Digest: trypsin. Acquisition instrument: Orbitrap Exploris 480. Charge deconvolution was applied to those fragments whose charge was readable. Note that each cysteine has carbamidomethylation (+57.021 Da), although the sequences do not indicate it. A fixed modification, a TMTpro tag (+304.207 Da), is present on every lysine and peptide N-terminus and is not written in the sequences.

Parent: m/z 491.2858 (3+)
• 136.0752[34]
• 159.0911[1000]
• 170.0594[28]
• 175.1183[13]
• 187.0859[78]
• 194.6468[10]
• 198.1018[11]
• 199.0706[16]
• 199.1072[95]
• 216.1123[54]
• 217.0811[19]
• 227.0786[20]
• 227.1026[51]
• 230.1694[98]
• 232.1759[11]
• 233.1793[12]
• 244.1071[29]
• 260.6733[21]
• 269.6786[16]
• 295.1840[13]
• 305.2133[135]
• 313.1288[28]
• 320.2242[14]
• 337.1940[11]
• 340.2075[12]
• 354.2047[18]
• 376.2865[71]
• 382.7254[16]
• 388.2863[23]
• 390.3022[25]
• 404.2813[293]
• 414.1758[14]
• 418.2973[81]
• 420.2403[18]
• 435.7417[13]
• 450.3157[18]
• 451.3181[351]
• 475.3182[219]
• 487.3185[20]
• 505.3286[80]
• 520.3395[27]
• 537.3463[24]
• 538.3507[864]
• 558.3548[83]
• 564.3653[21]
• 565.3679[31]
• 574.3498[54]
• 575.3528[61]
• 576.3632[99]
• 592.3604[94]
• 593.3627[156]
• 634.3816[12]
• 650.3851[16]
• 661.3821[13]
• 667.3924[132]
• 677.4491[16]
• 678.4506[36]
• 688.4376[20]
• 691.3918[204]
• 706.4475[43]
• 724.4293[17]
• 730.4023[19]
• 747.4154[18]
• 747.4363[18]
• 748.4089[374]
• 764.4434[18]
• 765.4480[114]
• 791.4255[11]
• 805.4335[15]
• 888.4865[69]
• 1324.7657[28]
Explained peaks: 451.3181 is y1 | 538.3507 is y2 | 269.6786 is y2 2+ | 724.4293 is y3 | 404.2813 is b1 | 475.3182 is b2 | 576.3632 is b3 | 691.3918 is b4 | 748.4089 is b5 | 520.3395 is y2-H2O | 260.6733 is y2-H2O 2+ | 354.2047 is y3-NH3 2+ | 558.3548 is b3-H2O | 730.4023 is b5-H2O | 376.2865 is a1 | 199.0706 is int(TD-H2O) | 216.1123 is int(GW-CO) | 217.0811 is int(TD) | 244.1071 is int(GW) | 159.0911 is Imm-W | 305.2133 is tag ion
Sequence: VATDGWSK
Estimated probability: 0.99
Other possibilities: -
Calculated mass: 1470.8328 Da; Error: +1.9 ppm; Share of listed intensity explained: 68%; Precursor neutral mass: 1470.836 Da